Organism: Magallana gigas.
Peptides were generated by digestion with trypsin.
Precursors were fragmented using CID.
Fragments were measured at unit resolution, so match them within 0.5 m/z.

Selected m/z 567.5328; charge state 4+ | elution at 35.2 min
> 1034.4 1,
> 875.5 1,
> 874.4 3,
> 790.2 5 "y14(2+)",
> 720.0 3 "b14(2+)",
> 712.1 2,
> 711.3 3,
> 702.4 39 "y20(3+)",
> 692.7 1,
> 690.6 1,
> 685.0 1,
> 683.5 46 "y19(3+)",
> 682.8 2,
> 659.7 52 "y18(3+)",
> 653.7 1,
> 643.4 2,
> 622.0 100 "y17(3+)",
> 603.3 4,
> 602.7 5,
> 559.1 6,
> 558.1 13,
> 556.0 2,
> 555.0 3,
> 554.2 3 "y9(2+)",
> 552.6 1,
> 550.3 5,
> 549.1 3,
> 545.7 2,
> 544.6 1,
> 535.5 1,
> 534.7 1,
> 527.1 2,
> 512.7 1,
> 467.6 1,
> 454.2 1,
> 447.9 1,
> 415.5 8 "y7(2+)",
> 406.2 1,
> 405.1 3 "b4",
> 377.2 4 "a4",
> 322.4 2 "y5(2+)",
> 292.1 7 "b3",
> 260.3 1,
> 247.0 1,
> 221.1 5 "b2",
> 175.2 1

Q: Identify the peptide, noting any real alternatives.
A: YGALGARPASTDYDVSPQKDR, probability 99%